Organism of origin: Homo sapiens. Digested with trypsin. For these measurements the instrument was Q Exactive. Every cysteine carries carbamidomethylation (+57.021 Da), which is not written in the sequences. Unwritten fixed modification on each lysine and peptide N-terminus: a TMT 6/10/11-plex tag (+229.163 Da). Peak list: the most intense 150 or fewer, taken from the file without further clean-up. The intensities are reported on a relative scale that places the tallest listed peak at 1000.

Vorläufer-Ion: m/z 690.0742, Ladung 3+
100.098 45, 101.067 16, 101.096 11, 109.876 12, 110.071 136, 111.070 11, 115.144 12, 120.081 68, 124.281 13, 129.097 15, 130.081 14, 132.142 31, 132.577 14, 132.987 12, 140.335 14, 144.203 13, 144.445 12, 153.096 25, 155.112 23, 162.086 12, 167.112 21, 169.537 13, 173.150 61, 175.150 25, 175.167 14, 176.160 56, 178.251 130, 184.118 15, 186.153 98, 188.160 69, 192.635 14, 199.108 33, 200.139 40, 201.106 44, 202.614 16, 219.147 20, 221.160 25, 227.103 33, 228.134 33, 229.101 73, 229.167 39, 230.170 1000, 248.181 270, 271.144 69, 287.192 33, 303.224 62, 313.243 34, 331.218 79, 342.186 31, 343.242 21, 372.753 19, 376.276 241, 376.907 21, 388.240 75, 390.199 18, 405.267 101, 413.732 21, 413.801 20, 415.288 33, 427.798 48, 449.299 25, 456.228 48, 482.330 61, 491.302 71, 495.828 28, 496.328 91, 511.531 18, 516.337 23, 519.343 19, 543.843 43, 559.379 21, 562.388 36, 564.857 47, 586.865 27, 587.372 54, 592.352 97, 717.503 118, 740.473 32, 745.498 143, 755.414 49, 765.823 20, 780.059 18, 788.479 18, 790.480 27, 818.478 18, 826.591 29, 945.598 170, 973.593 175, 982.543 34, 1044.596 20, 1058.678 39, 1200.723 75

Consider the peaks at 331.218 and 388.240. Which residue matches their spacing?
The gap is 57.022, which matches glycine (G), residue mass 57.021.

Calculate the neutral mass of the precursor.
2067.201 Da, obtained as 3 × (m/z − 1.00728).

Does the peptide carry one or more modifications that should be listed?
The answer is no.

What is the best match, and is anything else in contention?
TGKPMINLYTDK [confident]

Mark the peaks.
230.170 (whole tag) | 303.224 (a1) | 331.218 (b1) | 342.186 (int PMI) | 376.276 (y1) | 388.240 (b2) | 456.228 (int PMIN) | 491.302 (y2) | 543.843 (b6++) | 592.352 (y3) | 717.503 (a3) | 745.498 (b3) | 755.414 (y4) | 945.598 (a5) | 973.593 (b5) | 982.543 (y6) | 1200.723 (b7)

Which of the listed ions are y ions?
y1, y2, y3, y4 and y6.